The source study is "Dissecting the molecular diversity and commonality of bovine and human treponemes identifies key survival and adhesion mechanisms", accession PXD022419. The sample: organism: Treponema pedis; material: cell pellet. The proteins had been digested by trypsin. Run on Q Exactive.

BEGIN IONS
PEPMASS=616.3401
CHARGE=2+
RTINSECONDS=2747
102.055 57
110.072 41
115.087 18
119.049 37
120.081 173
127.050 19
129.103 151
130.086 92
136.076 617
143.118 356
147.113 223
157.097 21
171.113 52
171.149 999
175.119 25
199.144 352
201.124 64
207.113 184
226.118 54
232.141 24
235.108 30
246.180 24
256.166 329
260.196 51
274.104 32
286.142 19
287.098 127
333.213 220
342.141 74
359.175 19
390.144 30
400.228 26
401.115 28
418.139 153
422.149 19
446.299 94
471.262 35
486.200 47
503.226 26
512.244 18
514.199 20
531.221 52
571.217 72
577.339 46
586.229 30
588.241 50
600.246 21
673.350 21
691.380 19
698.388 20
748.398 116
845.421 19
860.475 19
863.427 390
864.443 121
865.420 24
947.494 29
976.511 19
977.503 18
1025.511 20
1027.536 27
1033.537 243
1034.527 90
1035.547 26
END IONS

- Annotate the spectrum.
  147.113 [y1 +K], 246.180 [y2 +V], 333.213 [y3 +S], 446.299 [y4 +I], 577.339 [y5 +M], 691.380 [y6 +N], 748.398 [y7 +G], 863.427 [y8 +N(deam)], 976.511 [y9 +I], 1033.537 [y10 +G], 199.144 [b2 +VV], 256.166 [b3 +G], 129.103 [y1-H2O], 130.086 [y1-NH3], 845.421 [y8-H2O], 171.149 [a2], 143.118 [int(GI-CO)], 157.097 [int(VG)], 171.113 [int(GI)], 201.124 [int(IS)], 286.142 [int(GIN(deam))], 287.098 [int(N(deam)GN)], 359.175 [int(NMI)], 418.139 [int(N(deam)GNM)]

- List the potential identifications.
  1. VVGIN(deam)GNMISVK 99%

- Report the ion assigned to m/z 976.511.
  The peak at m/z 976.511 comes from y9, that is, the last 9 residues (INGNMISVK), charge 1+.

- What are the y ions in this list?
  y1, y2, y3, y4, y5, y6, y7, y8, y9 and y10.

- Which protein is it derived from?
  V-type ATP synthase alpha chain (atpA, S6A0N7, Treponema pedis), residues 8 to 19.